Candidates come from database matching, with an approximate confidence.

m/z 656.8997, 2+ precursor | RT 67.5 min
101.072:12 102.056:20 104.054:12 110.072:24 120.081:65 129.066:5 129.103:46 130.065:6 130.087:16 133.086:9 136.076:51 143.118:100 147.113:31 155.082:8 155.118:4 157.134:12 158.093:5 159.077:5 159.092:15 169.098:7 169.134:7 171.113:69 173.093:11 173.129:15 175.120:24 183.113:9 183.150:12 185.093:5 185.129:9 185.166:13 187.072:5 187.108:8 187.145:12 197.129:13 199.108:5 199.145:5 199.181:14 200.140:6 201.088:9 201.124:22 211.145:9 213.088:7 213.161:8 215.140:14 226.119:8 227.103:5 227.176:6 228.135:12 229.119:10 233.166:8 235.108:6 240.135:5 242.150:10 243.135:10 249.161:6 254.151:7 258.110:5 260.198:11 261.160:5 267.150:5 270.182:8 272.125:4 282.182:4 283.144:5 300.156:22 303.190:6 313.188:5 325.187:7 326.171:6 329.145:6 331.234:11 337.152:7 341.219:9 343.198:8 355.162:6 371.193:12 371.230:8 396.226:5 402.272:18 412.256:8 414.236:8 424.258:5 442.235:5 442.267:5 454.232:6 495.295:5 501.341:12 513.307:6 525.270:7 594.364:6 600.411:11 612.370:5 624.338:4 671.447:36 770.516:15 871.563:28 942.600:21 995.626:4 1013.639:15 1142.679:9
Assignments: 147.113 y1; 260.198 y2; 331.234 y3; 402.272 y4; 501.341 y5; 600.411 y6; 671.447 y7; 770.516 y8; 871.563 y9; 942.600 y10; 1013.639 y11; 1142.679 y12; 171.113 b2; 300.156 b3; 371.193 b4; 442.235 b5; 129.103 y1-H2O; 130.087 y1-NH3; 995.626 y11-H2O; 525.270 b6-H2O; 624.338 b7-H2O; 143.118 a2; 343.198 a4; 414.236 a5; 242.150 internal-VAA; 270.182 internal-VAV; 272.125 internal-EAA; 341.219 internal-AVVA; 371.230 internal-TVAV; 102.056 imm E
Top hit: GIEAATVAVVAALK
Estimated confidence: confident
Other contenders: -
Modified residues: none; Error: +6.6 ppm; Order not fixed by the main ion series: G1-I2

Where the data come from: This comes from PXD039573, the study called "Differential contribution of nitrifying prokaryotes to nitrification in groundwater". Experimental condition: material: groundwater filter biomass (0.2 µm); setting: karstic carbonate rock aquifer groundwater; extract: phenol-chloroform protein extract, in-gel tryptic digest. The digesting enzyme was trypsin. Fragmentation by HCD; spectra measured on Q Exactive HF.